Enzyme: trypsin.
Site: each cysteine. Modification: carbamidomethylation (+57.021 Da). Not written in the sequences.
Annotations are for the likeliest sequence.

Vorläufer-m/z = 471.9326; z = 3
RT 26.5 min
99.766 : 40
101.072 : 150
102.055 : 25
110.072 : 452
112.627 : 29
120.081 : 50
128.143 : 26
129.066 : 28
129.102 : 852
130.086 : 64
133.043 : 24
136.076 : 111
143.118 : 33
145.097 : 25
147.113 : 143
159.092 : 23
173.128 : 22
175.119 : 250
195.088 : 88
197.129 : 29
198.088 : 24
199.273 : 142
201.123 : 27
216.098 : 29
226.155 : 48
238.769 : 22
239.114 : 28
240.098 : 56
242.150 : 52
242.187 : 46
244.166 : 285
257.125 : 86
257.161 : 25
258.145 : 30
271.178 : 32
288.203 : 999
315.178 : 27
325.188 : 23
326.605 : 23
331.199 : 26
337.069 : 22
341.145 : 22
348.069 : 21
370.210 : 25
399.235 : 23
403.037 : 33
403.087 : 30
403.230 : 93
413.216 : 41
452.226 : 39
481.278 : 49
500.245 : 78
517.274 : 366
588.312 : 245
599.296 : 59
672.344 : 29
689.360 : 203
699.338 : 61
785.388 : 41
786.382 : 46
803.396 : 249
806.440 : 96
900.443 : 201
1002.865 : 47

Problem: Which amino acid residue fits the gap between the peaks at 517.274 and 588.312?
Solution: Peak-to-peak difference 71.038; matches alanine (A), residue mass 71.037.

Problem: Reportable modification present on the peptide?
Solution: No.

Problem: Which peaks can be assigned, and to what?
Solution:
- 101.072: immonium Q
- 175.119: y1
- 198.088: internal NT-H2O
- 216.098: internal NT
- 242.150: internal QI
- 242.187: b2
- 257.125: internal QQ
- 257.161: internal KQ
- 271.178: y2-NH3
- 288.203: y2
- 370.210: internal QQI
- 403.230: y3
- 481.278: b4-NH3
- 500.245: y4-NH3
- 517.274: y4
- 588.312: y5
- 689.360: y6
- 785.388: y7-H2O
- 786.382: y7-NH3
- 803.396: y7

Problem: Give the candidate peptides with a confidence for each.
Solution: LKQQINTANDLR
Estimated probability: 99%

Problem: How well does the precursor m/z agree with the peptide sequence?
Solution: Calculated m/z 471.9318 implies an error of +1.7 ppm.